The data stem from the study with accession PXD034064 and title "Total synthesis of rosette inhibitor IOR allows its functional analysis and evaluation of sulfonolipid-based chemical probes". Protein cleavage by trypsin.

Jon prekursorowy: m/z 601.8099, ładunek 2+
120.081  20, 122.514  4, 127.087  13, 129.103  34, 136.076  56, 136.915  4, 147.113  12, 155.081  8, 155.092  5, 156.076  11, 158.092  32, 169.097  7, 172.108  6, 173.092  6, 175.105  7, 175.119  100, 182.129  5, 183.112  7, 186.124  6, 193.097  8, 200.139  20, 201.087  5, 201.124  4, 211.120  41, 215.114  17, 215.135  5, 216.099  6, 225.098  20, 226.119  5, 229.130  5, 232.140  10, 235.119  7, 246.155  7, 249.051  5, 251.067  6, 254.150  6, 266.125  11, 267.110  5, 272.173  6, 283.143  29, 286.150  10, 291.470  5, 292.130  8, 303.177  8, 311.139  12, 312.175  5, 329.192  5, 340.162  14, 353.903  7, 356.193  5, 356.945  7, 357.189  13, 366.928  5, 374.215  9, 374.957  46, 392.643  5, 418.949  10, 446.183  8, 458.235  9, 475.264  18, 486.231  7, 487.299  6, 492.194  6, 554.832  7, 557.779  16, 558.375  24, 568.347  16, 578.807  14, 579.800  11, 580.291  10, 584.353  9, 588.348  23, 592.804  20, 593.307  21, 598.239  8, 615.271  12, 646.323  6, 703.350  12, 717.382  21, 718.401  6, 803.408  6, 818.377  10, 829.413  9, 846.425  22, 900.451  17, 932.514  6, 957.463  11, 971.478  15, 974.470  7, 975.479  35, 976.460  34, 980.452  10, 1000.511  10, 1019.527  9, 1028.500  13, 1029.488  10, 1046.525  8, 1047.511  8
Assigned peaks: 175.119: y1 | 211.120: b2-NH3 | 975.479: y9 | 158.092: y1-NH3 | 588.348: y6 | 846.425: y8 | 593.307: prec-NH3 2+ | 717.382: y7 | 592.804: prec-H2O 2+ | 475.264: y5 | 900.451: b8 | 215.114: y2-NH3 | 557.779: y10-NH3 2+ | 971.478: b9 | 340.162: b3-NH3 | 357.189: b3 | 1028.500: b10 | 615.271: b5 | 957.463: y9-H2O | 286.150: y3-NH3 | 232.140: y2 | 1000.511: a10 | 374.215: y4 | 829.413: b7 | 458.235: y5-NH3 | 303.177: y3 | 598.239: b5-NH3 | 155.081: internal-TA-H2O | 486.231: b4 | 173.092: internal-TA | 229.130: y5-H2O 2+ | 329.192: a3
Proposed peptide: AREEELTAAGR
Reliability: near certain
Modified residues: none
Elemental formula: C48H83N17O19
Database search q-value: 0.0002
Species: Salpingoeca rosetta
Measured neutral mass: 1201.605 Da